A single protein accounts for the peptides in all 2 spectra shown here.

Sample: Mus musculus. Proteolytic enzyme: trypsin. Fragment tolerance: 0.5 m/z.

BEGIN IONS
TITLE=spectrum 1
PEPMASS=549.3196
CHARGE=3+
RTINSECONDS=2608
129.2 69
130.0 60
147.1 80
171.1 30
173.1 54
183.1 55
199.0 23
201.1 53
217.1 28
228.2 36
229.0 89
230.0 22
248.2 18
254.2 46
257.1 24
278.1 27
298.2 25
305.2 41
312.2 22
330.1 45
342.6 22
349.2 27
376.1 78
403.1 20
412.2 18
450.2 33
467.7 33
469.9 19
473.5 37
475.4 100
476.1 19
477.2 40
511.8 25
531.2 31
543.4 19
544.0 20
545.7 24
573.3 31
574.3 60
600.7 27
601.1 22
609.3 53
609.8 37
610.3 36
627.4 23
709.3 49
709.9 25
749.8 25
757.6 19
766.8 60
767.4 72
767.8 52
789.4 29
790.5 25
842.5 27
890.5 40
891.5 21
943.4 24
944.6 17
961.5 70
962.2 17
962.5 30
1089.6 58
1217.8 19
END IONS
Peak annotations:
  129.2 y1-H2O
  147.1 y1
  201.1 a2
  229.0 b2
  248.2 y2
  305.2 y3
  312.2 b3-H2O
  330.1 b3
  376.1 y4
  475.4 y5
  511.8 y15+++
  543.4 precursor-H2O+++
  545.7 y11++
  574.3 y6
  609.3 y12++
  709.3 y14++
  767.4 y15++
  789.4 y8
  890.5 y9
  891.5 y9 isotope
  961.5 y10
  1089.6 y11
  1217.8 y12
Best candidate: IDTVKKATSQVVAGTK [very strong]

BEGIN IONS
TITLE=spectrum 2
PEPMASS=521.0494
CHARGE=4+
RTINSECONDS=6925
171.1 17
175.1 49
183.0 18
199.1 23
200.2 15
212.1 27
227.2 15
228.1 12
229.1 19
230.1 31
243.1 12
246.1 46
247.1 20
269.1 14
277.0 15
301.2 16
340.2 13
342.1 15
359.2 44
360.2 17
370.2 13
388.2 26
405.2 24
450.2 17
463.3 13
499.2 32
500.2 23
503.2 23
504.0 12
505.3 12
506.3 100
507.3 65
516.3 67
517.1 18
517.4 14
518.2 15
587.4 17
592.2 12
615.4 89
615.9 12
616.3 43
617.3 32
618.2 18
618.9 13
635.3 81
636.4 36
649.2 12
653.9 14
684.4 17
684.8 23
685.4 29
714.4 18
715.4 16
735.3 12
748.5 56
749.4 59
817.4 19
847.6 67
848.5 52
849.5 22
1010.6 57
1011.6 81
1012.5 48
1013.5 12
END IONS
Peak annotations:
  175.1 y1
  229.1 y2-NH3
  246.1 y2
  301.2 b3
  359.2 y3
  370.2 b4-H2O
  388.2 b4
  463.3 b10-H2O++
  499.2 b5-NH3
  506.3 y4
  516.3 b5
  517.1 b5 isotope
  587.4 a6
  615.4 b6
  635.3 y5
  636.4 y5 isotope
  684.8 y12++
  714.4 b7
  748.5 y6
  847.6 y7 or y15++
  1010.6 y8
Best candidate: KATSQVVAGTKYVIEFIAR [very strong]

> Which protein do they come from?
Kininogen-1 (Kng1, O08677).

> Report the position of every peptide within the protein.
IDTVKKATSQVVAGTK (300-315), KATSQVVAGTKYVIEFIAR (305-323).

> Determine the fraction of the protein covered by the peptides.
Coverage 4% (24/661 residues).